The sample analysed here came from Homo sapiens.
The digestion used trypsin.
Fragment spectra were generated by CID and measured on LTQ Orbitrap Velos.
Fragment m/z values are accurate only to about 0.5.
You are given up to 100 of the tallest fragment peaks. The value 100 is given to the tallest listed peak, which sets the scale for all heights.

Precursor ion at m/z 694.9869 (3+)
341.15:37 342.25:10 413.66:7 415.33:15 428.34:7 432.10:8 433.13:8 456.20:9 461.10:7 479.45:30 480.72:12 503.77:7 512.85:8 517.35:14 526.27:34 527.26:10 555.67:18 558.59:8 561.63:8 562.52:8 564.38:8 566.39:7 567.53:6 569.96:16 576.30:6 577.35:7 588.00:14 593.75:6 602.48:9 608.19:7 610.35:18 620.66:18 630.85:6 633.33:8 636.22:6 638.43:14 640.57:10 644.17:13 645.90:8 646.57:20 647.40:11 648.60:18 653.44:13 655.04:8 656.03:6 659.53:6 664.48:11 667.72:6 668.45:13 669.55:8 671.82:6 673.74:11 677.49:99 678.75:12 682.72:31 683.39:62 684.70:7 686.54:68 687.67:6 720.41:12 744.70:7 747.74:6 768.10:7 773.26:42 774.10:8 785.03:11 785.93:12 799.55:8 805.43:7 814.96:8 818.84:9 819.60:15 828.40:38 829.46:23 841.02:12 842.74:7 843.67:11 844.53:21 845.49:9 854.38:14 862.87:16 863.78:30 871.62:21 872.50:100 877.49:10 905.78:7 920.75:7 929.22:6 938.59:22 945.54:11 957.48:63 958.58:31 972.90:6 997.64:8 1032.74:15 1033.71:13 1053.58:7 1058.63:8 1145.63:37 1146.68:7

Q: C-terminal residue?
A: K (lysine).

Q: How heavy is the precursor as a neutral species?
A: 2081.939 Da, found by subtracting 1.00728 from the m/z and multiplying the difference by 3.

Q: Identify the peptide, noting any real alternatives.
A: M[Oxidation]KM[Oxidation]EIGDTLSTAEESSPPK (firm)

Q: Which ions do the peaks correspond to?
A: 341.15 = y3+; 428.34 = y4+; 773.26 = y7+; 844.53 = y8+; 945.54 = y9+; 1145.63 = y11+; 938.59 = b8+; 526.27 = b9++; 569.96 = b10++; 620.66 = b11++; 720.41 = b13++; 785.03 = b14++; 828.40 = b15++; 774.10 = y7+ 13C; 845.49 = y8+ 13C; 1146.68 = y11+ 13C

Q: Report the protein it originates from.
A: Histone-lysine N-methyltransferase SETD2 (SETD2, Q9BYW2), residues 116 to 134.